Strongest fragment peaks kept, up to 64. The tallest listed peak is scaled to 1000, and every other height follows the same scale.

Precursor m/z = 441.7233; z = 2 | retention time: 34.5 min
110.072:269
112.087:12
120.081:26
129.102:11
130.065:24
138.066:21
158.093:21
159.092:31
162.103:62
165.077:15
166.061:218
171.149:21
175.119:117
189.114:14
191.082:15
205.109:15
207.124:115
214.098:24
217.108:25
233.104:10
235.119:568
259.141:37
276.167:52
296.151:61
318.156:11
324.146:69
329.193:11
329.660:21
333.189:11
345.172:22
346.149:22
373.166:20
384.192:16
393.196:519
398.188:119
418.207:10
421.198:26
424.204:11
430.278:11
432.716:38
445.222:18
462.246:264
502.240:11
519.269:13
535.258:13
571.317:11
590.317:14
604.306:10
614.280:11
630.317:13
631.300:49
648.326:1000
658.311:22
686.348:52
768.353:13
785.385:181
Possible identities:
1. PHWWTR | 0.99
Elemental formula: C43H55N13O8
Monoisotopic mass: 881.4297 Da
Precursor error: +2.7 ppm
Organism: Homo sapiens
Peak identities:
110.072:269 [immonium H]
112.087:12 [immonium R-NH3]
120.081:26 [?]
129.102:11 [?]
130.065:24 [?]
138.066:21 [?]
158.093:21 [y1-NH3]
159.092:31 [immonium W]
162.103:62 [?]
165.077:15 [?]
166.061:218 [?]
171.149:21 [?]
175.119:117 [y1]
189.114:14 [?]
191.082:15 [?]
205.109:15 [?]
207.124:115 [a2]
214.098:24 [?]
217.108:25 [b2-H2O]
233.104:10 [?]
235.119:568 [b2]
259.141:37 [y2-NH3]
276.167:52 [y2]
296.151:61 [internal HW-CO]
318.156:11 [?]
324.146:69 [internal HW]
329.193:11 [?]
329.660:21 [?]
333.189:11 [?]
345.172:22 [internal WW-CO]
346.149:22 [?]
373.166:20 [internal WW]
384.192:16 [y5-H2O++]
393.196:519 [y5++]
398.188:119 [?]
418.207:10 [?]
421.198:26 [b3]
424.204:11 [?]
430.278:11 [?]
432.716:38 [precursor-H2O++]
445.222:18 [y3-NH3]
462.246:264 [y3]
502.240:11 [?]
519.269:13 [?]
535.258:13 [?]
571.317:11 [?]
590.317:14 [?]
604.306:10 [?]
614.280:11 [?]
630.317:13 [y4-H2O]
631.300:49 [y4-NH3]
648.326:1000 [y4]
658.311:22 [?]
686.348:52 [?]
768.353:13 [y5-NH3]
785.385:181 [y5]

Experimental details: The sample was taken from Homo sapiens. The peptide ions were fragmented by HCD.